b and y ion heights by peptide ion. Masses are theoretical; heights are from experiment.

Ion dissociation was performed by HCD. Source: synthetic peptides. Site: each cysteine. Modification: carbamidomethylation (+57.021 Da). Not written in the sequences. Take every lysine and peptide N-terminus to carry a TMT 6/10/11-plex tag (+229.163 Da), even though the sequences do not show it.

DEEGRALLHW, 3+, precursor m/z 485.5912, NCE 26
205.097; 17 [y1]
342.156; 6 [y2]
345.197; 3 [b1]
408.706; 2 [b5 2+]
426.746; 13 [y7 2+]
474.240; 4 [b2]
491.267; 3 [y8 2+]
500.767; 12 [b7 2+]
555.788; 3 [y9 2+]
557.309; 84 [b8 2+]
568.324; 1 [y4]
603.282; 13 [b3]
625.838; 100 [b9 2+]
639.361; 2 [y5]
1113.610; 3 [b8]

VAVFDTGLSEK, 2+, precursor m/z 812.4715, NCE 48
329.239; 93 [b1]
376.276; 28 [y1]
400.276; 100 [b2]
499.344; 29 [b3]
505.318; 8 [y2]
592.350; 12 [y3]
646.413; 5 [b4]
705.434; 2 [y4]
761.440; 15 [b5]
762.456; 8 [y5]
862.487; 2 [b6]
863.504; 7 [y6]
919.509; 4 [b7]
978.531; 2 [y7]

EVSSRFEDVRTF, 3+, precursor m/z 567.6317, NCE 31
166.086; 3 [y1]
267.134; 3 [y2]
359.213; 2 [b1]
394.727; 5 [b5 2+]
458.281; 3 [b2]
522.303; 45 [y4]
532.782; 4 [b7 2+]
545.313; 4 [b3]
590.296; 100 [b8 2+]
632.345; 2 [b4]
637.330; 5 [y5]
639.830; 5 [b9 2+]
671.841; 4 [y11 2+]
766.373; 4 [y6]
913.441; 5 [y7]

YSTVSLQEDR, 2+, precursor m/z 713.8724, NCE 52
175.119; 100 [y1]
290.146; 27 [y2]
393.234; 38 [b1]
419.188; 3 [y3]
480.266; 41 [b2]
547.247; 4 [y4]
581.313; 57 [b3]
660.331; 3 [y5]
680.382; 18 [b4]
747.363; 2 [y6]
767.414; 15 [b5]
846.432; 2 [y7]
947.479; 2 [y8]
1034.511; 2 [y9]

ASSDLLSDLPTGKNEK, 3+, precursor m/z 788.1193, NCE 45
301.207; 21 [b1]
376.276; 17 [y1]
388.239; 11 [b2]
475.271; 6 [b3]
505.318; 6 [y2]
517.324; 2 [y5 2+]
567.848; 1 [y6 2+]
590.298; 100 [b4]
616.374; 6 [y7 2+]
619.361; 10 [y3]
672.916; 2 [y8 2+]
703.382; 34 [b5]
816.466; 9 [b6]
903.498; 3 [b7]
976.619; 1 [y4]
1018.525; 23 [b8]
1033.641; 2 [y5]
1131.609; 2 [b9]
1134.688; 2 [y6]
1231.741; 5 [y7]

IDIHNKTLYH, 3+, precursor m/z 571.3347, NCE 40
156.077; 100 [y1]
319.140; 17 [y2]
343.254; 7 [b1]
354.716; 10 [b4 2+]
411.737; 10 [b5 2+]
432.224; 1 [y3]
458.281; 91 [b2]
502.790; 1 [y6 2+]
533.272; 1 [y4]
571.365; 31 [b3]
590.366; 12 [b6 2+]
640.890; 13 [b7 2+]
697.432; 5 [b8 2+]
708.424; 7 [b4]
822.467; 4 [b5]

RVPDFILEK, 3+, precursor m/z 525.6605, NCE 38
193.639; 4 [b1 2+]
243.174; 1 [b2 2+]
291.700; 1 [b3 2+]
309.705; 1 [y3 2+]
349.213; 100 [b4 2+]
376.276; 18 [y1]
386.271; 2 [b1]
422.748; 17 [b5 2+]
479.290; 13 [b6 2+]
485.340; 1 [b2]
505.318; 30 [y2]
535.832; 7 [b7 2+]
600.353; 4 [b8 2+]
618.402; 29 [y3]
697.419; 7 [b4]
731.486; 5 [y4]
844.488; 5 [b5]
878.555; 11 [y5]
957.572; 3 [b6]
1070.656; 1 [b7]

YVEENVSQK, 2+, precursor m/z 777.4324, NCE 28
376.276; 68 [y1]
393.234; 100 [b1]
492.302; 59 [b2]
504.334; 28 [y2]
591.366; 73 [y3]
621.345; 50 [b3]
690.435; 22 [y4]
750.387; 43 [b4]
804.478; 47 [y5]
864.430; 34 [b5]
933.520; 38 [y6]
963.498; 33 [b6]
1050.531; 13 [b7]
1062.563; 35 [y7]
1161.631; 43 [y8]
1178.589; 10 [b8]

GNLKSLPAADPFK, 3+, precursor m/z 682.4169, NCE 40
287.192; 3 [b1]
310.702; 3 [y3 2+]
376.276; 27 [y1]
401.235; 6 [b2]
436.292; 11 [b4 2+]
479.808; 37 [b5 2+]
514.319; 5 [b3]
523.344; 13 [y2]
536.350; 29 [b6 2+]
584.876; 3 [b7 2+]
620.397; 100 [y3]
655.913; 4 [b9 2+]
713.427; 25 [b10 2+]
735.424; 6 [y4]
806.461; 4 [y5]
871.577; 6 [b4]
877.498; 3 [y6]
958.609; 7 [b5]
974.551; 16 [y7]
1071.693; 6 [b6]
1087.635; 1 [y8]
1174.667; 1 [y9]
1239.782; 2 [b8]
1310.820; 1 [b9]
1425.847; 4 [b10]

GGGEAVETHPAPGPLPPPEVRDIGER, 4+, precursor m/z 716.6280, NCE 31
175.119; 7 [y1]
422.735; 19 [y7 2+]
474.267; 11 [y4]
534.270; 30 [b9 2+]
543.630; 19 [y15 3+]
582.796; 7 [b10 2+]
599.660; 7 [y17 3+]
601.314; 7 [b5]
618.315; 41 [b11 2+]
632.836; 15 [y11 2+]
645.346; 4 [y18 3+]
679.029; 4 [y19 3+]
695.352; 11 [b13 2+]
700.383; 11 [b6]
737.904; 7 [y13 2+]
766.415; 7 [y14 2+]
797.415; 7 [b22 3+]
800.420; 7 [b15 2+]
814.941; 85 [y15 2+]
829.425; 19 [b7]
850.460; 15 [y16 2+]
897.131; 4 [b25 3+]
897.473; 7 [b17 2+]
898.986; 100 [y17 2+]
930.473; 30 [b8]
1010.521; 4 [b19 2+]
1067.532; 15 [b9]

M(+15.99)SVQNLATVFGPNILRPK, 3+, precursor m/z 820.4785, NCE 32
376.276; 37 [y1]
377.206; 22 [b1]
464.238; 7 [b2]
473.328; 69 [y2]
533.850; 46 [y7 2+]
562.361; 60 [y8 2+]
563.306; 23 [b3]
635.895; 67 [y9 2+]
685.430; 37 [y10 2+]
691.365; 24 [b4]
735.953; 54 [y11 2+]
771.472; 43 [y12 2+]
805.408; 42 [b5]
828.014; 16 [y13 2+]
885.035; 40 [y14 2+]
918.492; 22 [b6]
949.065; 43 [y15 2+]
989.529; 25 [b7]
994.053; 36 [b16 2+]
998.599; 26 [y16 2+]
1042.115; 44 [y17 2+]
1066.693; 57 [y7]
1090.576; 20 [b8]
1123.715; 100 [y8]
1189.645; 12 [b9]
1270.783; 92 [y9]
1369.852; 15 [y10]
1393.735; 11 [b11]
1470.899; 27 [y11]
1541.937; 11 [y12]

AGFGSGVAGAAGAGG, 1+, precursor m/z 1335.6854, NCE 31
261.119; 2 [y4]
301.207; 22 [b1]
332.156; 2 [y5]
358.229; 17 [b2]
403.194; 2 [y6]
460.215; 4 [y7]
505.297; 32 [b3]
531.252; 7 [y8]
562.319; 23 [b4]
649.351; 29 [b5]
687.342; 2 [y10]
706.372; 62 [b6]
805.441; 100 [b7]
831.396; 3 [y12]
876.478; 77 [b8]
933.499; 58 [b9]
1004.536; 74 [b10]
1035.485; 3 [y14]
1075.573; 48 [b11]
1132.595; 31 [b12]
1203.632; 29 [b13]
1260.653; 9 [b14]